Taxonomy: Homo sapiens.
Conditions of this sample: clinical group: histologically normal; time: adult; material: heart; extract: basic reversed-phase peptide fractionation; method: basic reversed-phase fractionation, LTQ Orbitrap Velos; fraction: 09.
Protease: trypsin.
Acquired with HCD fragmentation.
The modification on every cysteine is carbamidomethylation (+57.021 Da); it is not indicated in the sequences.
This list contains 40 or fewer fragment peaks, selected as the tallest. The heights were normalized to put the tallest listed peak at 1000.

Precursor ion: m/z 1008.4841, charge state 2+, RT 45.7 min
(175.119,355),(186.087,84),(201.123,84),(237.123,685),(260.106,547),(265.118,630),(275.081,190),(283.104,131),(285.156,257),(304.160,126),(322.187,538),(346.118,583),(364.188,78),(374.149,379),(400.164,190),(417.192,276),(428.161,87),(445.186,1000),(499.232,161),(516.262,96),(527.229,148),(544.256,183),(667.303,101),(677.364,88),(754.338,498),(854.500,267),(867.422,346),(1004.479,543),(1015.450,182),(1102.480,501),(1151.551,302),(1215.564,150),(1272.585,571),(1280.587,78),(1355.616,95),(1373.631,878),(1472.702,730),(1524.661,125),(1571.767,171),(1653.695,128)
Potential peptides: {"VCNAVVTGLSSGQEYQ(deam)FR": "65%", "VCNAVVTGLSSGQ(deam)EYQFR": "35%"}
Protein match: Titin (TTN, Q8WZ42)
Protein positions: 25194-25211
Species: Homo sapiens
Fragment assignments (first sequence): 175.119 is y1, 322.187 is y2, 1015.450 is y8, 1102.480 is y9, 1215.564 is y10, 1272.585 is y11, 1373.631 is y12, 1472.702 is y13, 1571.767 is y14, 260.106 is b2, 374.149 is b3, 445.186 is b4, 544.256 is b5, 1355.616 is y12-18, 428.161 is b4-17, 527.229 is b5-17, 417.192 is a4, 516.262 is a5, 186.087 is internal NA, 201.123 is internal VT, 275.081 is internal CN, 285.156 is internal NAV, 346.118 is internal CNA